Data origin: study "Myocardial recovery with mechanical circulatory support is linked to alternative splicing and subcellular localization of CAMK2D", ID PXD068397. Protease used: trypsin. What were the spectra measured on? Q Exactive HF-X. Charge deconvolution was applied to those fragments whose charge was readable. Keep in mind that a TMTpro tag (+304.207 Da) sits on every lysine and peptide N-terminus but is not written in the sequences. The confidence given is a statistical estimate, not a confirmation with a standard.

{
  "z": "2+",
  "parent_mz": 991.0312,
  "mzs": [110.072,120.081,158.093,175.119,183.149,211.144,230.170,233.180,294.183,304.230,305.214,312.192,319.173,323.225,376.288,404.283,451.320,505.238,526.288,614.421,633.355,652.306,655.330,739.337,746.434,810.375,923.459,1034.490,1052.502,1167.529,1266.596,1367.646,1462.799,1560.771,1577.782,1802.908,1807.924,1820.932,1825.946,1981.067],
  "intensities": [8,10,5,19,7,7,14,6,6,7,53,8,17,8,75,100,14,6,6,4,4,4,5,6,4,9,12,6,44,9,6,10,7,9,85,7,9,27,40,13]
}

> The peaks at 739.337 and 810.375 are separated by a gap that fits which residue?
A difference of 71.038 is observed; it matches alanine (A), residue mass 71.037.

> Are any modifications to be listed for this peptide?
The answer is no.

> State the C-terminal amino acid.
Arginine (R)

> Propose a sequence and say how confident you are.
VPLTVDEIASFGEGSR
Estimated probability: 99%

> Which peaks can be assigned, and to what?
b1 (404.283), y15 (1577.782), a1 (376.288), intact tag (305.214), y10 (1052.502), y1 (175.119), y3 (319.173), prec (1981.067), y9 (923.459), immonium F (120.081), y13 (1367.646), y11 (1167.529), y8 (810.375), int(PLT) (312.192), int(PL) (211.144), int(PL-28) (183.149), int(PLTVD) (526.288), y7 (739.337), y12 (1266.596), y5 (505.238), y10-18 (1034.490), int(PLT-18) (294.183), int(PLTVDE) (655.330), y1-17 (158.093), y6 (652.306), b3 (614.421)

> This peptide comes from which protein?
FYVE and coiled-coil domain-containing protein 1 (FYCO1, Q9BQS8), residues 1350 to 1365.